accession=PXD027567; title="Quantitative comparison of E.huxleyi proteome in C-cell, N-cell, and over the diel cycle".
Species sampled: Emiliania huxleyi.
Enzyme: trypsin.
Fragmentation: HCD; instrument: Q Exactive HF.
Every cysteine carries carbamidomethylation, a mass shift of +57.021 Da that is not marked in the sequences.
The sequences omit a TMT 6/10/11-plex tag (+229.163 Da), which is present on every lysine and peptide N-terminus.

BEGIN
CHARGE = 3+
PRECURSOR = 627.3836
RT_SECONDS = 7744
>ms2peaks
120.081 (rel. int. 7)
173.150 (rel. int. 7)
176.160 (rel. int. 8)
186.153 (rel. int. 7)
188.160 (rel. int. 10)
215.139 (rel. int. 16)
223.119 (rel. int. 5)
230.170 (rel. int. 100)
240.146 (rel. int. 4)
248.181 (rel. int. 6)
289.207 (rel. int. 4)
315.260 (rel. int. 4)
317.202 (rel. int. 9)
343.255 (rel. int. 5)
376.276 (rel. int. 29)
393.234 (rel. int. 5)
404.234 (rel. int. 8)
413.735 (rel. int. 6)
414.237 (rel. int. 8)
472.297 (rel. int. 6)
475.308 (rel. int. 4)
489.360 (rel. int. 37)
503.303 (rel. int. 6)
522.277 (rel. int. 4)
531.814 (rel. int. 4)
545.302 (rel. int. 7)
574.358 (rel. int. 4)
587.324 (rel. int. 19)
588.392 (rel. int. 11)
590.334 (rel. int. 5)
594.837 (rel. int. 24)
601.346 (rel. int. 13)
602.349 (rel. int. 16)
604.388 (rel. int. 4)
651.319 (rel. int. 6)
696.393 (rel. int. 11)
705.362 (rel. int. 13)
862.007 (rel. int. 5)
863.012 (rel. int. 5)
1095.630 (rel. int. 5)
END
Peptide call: SSVSDKLTDLK 99%
Modified residues: only the fixed ones; Elemental formula: C74[13C]12H149N16[15N]3O26; Theoretical neutral mass: 1879.1235 Da; Precursor error: +2.9 ppm; Cleavages seen: 9 of 10
Fragment matches: 230.17 tag ion; 289.21 a1; 317.20 b1; 376.28 y1; 404.23 b2; 475.31 a3; 489.36 y2; 503.30 b3; 531.81 b6^2; 588.39 y6^2; 590.33 b4; 604.39 y3; 696.39 b9^2; 705.36 b5